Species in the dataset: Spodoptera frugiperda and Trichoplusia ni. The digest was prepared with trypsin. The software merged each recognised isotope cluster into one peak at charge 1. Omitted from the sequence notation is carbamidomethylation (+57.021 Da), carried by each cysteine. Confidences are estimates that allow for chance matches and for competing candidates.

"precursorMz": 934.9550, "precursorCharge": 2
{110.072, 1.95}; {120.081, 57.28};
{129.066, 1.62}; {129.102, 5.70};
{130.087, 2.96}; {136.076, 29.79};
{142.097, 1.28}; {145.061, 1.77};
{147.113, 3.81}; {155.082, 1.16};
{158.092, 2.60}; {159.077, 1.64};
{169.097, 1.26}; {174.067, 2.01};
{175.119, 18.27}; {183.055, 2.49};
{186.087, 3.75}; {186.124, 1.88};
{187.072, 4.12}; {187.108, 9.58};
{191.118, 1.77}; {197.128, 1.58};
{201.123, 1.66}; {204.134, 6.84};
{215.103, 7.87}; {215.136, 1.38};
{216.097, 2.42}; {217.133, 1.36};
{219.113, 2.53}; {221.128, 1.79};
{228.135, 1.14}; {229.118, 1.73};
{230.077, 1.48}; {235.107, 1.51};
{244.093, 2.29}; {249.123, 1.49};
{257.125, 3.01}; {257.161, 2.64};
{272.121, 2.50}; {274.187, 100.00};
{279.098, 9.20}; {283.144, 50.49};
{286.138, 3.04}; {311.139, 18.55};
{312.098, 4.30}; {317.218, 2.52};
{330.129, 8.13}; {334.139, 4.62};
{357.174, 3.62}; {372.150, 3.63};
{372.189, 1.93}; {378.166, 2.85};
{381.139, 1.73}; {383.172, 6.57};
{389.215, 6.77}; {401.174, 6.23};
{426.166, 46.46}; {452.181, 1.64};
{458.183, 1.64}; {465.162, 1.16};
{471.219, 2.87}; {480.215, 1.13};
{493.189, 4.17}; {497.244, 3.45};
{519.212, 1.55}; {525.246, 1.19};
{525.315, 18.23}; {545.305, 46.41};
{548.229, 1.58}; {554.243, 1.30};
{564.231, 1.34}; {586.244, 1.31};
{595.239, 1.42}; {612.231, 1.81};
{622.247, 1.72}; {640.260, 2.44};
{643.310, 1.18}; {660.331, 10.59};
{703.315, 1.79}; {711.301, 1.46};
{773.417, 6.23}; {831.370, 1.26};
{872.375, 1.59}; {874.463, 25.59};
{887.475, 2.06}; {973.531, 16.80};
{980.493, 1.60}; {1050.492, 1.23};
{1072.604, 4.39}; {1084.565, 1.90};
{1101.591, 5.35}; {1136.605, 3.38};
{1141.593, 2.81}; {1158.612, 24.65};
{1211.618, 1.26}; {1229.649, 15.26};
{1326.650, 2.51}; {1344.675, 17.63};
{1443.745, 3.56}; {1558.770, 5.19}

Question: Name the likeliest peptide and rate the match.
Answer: FYDVDAGQVTIDGVDVR
ID confidence: confident, 99%

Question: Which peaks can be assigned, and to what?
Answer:
175.119	y1
274.187	y2
389.215	y3
545.305	y5
660.331	y6
773.417	y7
874.463	y8
973.531	y9
1101.591	y10
1158.612	y11
1229.649	y12
1344.675	y13
1443.745	y14
1558.770	y15
311.139	b2
426.166	b3
640.260	b5
711.301	b6
158.092	y1-17
257.161	y2-17
372.189	y3-17
643.310	y6-17
1084.565	y10-17
1141.593	y11-17
622.247	b5-18
283.144	a2
129.066	internal AG
159.077	internal DA-28
186.087	internal GQ
187.072	internal DA
187.108	internal DV-28
201.123	internal VT
215.103	internal DV
228.135	internal QV
229.118	internal ID
244.093	internal DAG
257.125	internal AGQ
279.098	internal YD
286.138	internal VDA
330.129	internal DVD
372.150	internal DAGQ
378.166	internal YDV
493.189	internal YDVD
120.081	imm(F)
136.076	imm(Y)